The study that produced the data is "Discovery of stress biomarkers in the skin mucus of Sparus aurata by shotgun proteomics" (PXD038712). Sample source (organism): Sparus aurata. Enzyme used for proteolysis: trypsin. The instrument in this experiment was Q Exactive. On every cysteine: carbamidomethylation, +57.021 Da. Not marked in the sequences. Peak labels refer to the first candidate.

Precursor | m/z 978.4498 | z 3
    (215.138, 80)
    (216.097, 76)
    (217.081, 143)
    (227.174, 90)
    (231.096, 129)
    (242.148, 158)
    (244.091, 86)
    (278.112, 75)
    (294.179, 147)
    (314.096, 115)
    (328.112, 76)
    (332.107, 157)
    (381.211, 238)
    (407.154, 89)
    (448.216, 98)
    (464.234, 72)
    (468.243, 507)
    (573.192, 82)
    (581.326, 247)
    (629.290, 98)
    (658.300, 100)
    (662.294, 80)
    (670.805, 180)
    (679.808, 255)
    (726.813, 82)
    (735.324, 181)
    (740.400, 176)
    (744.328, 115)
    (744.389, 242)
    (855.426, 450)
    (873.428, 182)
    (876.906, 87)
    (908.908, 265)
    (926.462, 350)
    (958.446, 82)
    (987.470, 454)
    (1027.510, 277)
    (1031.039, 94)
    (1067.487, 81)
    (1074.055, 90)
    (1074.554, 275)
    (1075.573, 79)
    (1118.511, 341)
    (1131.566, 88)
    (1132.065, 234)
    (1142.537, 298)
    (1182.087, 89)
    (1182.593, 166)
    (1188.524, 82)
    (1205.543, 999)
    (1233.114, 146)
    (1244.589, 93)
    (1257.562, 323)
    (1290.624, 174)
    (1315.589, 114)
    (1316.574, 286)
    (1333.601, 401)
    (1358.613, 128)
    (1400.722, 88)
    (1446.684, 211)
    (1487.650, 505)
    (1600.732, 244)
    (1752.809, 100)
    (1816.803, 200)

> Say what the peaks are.
294.179 y2 +FK
381.211 y3 +S
468.243 y4 +S
581.326 y5 +L
744.389 y6 +Y
873.428 y7 +E
987.470 y8 +N
1118.511 y9 +M
1205.543 y10 +S
1333.601 y11 +Q
1446.684 y12 +L
227.174 b2 +LL
740.400 b6
855.426 b7 +D
926.462 b8 +A
1027.510 b9 +T
1142.537 b10 +D
1257.562 b11 +D
629.290 b11(2+)
1358.613 b12 +T
679.808 b12(2+)
1487.650 b13 +E
744.328 b13(2+)
1600.732 b14 +L
1188.524 y10-NH3
1315.589 y11-H2O
1316.574 y11-NH3
658.300 y11-H2O(2+)
670.805 b12-H2O(2+)
735.324 b13-H2O(2+)
216.097 internal-QS
217.081 internal-TD
231.096 internal-TE
242.148 internal-LQ
244.091 internal-QD
314.096 internal-TDD-H2O
332.107 internal-TDD
407.154 internal-NEY

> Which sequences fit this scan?
LLDRNQDATDDTELQSMNEYLSSFK, probability 99%

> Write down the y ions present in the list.
y2, y3, y4, y5, y6, y7, y8, y9, y10, y11 and y12.

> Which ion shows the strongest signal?
m/z 1205.543 is due to y10, that is, the last 10 residues (SMNEYLSSFK), charge 1+.

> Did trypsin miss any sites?
The chain stayed uncut after R4, which makes 1.

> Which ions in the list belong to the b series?
b2, b6, b7, b8, b9, b10, b11, b12, b13 and b14.